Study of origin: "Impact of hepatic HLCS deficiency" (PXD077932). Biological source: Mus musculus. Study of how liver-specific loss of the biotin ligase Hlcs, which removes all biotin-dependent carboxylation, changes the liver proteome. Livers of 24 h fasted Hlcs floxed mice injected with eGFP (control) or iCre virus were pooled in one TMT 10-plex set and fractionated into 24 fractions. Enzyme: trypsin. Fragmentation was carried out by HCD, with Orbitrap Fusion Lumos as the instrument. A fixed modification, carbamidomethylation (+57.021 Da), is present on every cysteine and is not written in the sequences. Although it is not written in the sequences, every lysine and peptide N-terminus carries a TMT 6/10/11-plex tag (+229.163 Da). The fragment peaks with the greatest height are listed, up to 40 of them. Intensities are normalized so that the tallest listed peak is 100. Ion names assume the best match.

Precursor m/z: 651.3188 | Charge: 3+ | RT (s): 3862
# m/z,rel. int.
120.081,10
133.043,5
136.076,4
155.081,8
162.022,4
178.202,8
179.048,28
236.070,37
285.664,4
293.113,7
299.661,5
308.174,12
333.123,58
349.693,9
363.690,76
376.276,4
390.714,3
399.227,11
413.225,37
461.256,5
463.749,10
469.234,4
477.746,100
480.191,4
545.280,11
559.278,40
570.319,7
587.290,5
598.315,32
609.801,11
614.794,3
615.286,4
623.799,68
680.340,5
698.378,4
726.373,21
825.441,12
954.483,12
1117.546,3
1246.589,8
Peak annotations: b(7)++ = 477.75, b(5)++ = 363.69, b(9)++ = 623.80, y(3) = 333.12, b(8)++ = 559.28, b(6)++ = 413.23, y(2) = 236.07, b(4) = 598.32, y(1) = 179.05, b(5) = 726.37, b(6) = 825.44, b(7) = 954.48, immonium F = 120.08, b(9) = 1246.59, internal-PG = 155.08, internal-EY = 293.11, a(4) = 570.32, b(10)++ = 680.34, b(3) = 461.26, b(4)++ = 299.66, immonium C(cam) = 133.04, b(7)-NH3++ = 469.23, immonium Y = 136.08, b(9)-NH3++ = 615.29, y(4) = 480.19, a(5) = 698.38, b(9)-H2O++ = 614.79, b(8) = 1117.55
Likeliest peptide: GSSHQVEYEILFPGC
Reliability: 0.99
Mods: only the fixed ones | Molecular formula: C84[13C]4H131N20[15N]O27S | Calculated mass: 1950.9349 Da | Share of listed intensity explained: 87% | Termini: one end was not made by the enzyme | Residues the ladder does not order: G1-S3